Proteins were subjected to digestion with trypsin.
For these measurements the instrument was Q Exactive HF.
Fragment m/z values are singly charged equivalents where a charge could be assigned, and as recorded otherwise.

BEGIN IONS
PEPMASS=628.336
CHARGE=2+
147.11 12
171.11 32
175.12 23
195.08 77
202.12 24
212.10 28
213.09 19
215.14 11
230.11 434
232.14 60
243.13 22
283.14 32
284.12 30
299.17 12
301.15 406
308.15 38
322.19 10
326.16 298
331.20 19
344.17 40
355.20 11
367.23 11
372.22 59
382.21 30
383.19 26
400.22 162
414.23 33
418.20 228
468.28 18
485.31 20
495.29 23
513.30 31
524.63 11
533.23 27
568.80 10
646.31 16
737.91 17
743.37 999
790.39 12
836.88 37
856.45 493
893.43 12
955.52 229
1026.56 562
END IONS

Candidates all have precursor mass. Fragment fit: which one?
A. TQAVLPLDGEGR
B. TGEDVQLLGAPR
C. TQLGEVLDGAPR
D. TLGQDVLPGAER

A
Number of matched b and y ions: 13 for A, 3 for B, 5 for C and 4 for D.

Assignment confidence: almost certain, 99%
Peak labels: 171.11 (AV internal), 175.12 (y1), 202.12 (a2), 212.10 (b2-H2O), 213.09 (b2-NH3), 230.11 (b2), 232.14 (y2), 283.14 (b3-H2O), 284.12 (b3-NH3), 299.17 (QAV internal), 301.15 (b3), 372.22 (a4), 382.21 (b4-H2O), 383.19 (b4-NH3), 400.22 (b4), 418.20 (y4), 485.31 (a5), 495.29 (b5-H2O), 513.30 (b5), 533.23 (y5), 568.80 (y11-H2O^2+), 646.31 (y6), 743.37 (y7), 856.45 (y8), 955.52 (y9), 1026.56 (y10)